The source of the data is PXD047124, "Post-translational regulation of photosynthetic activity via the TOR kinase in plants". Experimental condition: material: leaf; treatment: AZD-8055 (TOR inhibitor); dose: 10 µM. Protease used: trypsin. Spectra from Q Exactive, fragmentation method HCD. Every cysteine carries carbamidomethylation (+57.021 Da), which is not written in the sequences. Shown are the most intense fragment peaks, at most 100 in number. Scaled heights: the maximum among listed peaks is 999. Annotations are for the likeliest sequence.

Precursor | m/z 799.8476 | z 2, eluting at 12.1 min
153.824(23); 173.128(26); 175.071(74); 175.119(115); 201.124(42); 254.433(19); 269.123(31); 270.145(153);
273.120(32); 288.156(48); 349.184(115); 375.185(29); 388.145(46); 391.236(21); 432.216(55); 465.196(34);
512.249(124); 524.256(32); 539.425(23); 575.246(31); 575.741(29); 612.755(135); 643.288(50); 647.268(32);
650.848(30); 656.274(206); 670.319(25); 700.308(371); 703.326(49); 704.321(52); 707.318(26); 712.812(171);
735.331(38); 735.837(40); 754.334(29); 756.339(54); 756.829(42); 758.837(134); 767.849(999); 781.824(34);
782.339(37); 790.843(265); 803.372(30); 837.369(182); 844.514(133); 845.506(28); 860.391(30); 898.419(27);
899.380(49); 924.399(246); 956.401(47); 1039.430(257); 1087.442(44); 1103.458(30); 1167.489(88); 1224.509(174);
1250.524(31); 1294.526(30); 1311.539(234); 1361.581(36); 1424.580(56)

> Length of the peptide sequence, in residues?
15 residues long.

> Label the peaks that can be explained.
* 175.119 = y1
* 349.184 = y3
* 512.249 = y4
* 643.288 = y5
* 700.308 = y6
* 837.369 = y7
* 924.399 = y8
* 1039.430 = y9
* 1167.489 = y10
* 1224.509 = y11
* 612.755 = y11++
* 1311.539 = y12
* 656.274 = y12++
* 712.812 = y13++
* 756.339 = y14++
* 175.071 = b2
* 288.156 = b3
* 375.185 = b4
* 432.216 = b5
* 899.380 = b9
* 956.401 = b10
* 1087.442 = b11
* 1250.524 = b12
* 1424.580 = b14
* 575.246 = y10-H2O++
* 575.741 = y10-NH3++
* 1294.526 = y12-NH3
* 647.268 = y12-H2O++
* 270.145 = b3-H2O
* 790.843 = precursor-H2O++
* 173.128 = int(SL-CO)
* 201.124 = int(SL)
* 273.120 = int(SGQ)
* 388.145 = int(SGQD)

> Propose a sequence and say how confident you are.
SSLSGQDSHGMYSSR
ID confidence: secure, 99%

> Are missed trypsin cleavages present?
It has none.

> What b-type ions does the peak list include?
b2, b3, b4, b5, b9, b10, b11, b12 and b14.